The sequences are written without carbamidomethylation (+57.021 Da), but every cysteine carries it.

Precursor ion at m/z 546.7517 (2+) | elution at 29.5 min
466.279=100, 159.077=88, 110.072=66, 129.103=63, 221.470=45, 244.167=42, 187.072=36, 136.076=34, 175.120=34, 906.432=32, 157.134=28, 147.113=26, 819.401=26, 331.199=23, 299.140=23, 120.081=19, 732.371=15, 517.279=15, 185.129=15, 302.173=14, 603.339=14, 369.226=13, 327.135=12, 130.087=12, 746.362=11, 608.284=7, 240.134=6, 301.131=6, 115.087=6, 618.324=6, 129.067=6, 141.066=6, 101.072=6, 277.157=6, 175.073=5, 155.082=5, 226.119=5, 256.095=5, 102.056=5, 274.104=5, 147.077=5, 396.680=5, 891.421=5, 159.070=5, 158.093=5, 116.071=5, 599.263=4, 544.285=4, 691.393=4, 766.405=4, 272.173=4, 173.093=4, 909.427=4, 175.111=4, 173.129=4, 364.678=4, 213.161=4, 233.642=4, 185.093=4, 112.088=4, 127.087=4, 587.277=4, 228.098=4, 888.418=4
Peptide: DASSNTWSPK, 99%
Modifications: none
Calculated monoisotopic mass: 1091.4884 Da
Precursor mass error: +0.5 ppm
Share of listed intensity explained: 40%
Observed mass: 1091.489 Da
Stretches of unproven order: D1-A2
Labelled peaks: 159.077 -> a2, 129.103 -> y1-H2O, 244.167 -> y2, 187.072 -> b2, 906.432 -> y8, 147.113 -> y1, 819.401 -> y7, 331.199 -> y3, 732.371 -> y6, 517.279 -> y4, 130.087 -> y1-NH3, 618.324 -> y5, 256.095 -> b3-H2O, 274.104 -> b3, 888.418 -> y8-H2O

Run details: Organism(s): Homo sapiens. Sample conditions: material: bladder tissue; method: LC-MS/MS, Q Exactive HF. Fragmented by HCD.